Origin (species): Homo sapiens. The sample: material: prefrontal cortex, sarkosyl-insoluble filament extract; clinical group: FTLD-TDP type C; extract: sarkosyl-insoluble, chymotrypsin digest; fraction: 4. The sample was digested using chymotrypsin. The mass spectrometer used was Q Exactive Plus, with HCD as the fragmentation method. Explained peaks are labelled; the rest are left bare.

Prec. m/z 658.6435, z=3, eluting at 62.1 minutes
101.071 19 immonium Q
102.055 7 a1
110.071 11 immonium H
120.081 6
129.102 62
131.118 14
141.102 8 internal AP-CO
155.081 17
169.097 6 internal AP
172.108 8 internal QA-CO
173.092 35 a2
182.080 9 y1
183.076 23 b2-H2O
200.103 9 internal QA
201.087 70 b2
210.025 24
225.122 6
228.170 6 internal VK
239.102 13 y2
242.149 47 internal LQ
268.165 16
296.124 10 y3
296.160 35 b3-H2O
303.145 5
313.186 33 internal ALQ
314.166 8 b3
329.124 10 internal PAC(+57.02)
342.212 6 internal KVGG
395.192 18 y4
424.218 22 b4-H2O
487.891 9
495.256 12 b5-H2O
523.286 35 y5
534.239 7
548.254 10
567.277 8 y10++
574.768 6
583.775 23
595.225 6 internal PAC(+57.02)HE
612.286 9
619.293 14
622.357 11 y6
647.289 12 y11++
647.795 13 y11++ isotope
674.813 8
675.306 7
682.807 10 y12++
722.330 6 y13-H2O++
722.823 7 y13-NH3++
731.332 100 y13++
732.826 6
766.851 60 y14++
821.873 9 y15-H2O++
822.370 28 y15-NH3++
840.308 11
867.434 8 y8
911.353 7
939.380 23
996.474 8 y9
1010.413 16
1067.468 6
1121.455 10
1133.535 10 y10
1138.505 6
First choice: EALQAPAC(+57.02)HENMVKVGGY
Confidence in the match: 0.99
Modifications: carbamidomethylation on C8; Elemental formula: C84H132N24O27S2; Mass error: -2.5 ppm; Intensity explained: 70%; Bond coverage: 15 of 17; Source protein: AP-2 complex subunit alpha-1 (AP2A1, O95782); Residues: 485-502; Taxon: Homo sapiens; Neutral mass: 1972.909 Da; Order taken from the database: E1-A2, N11-M12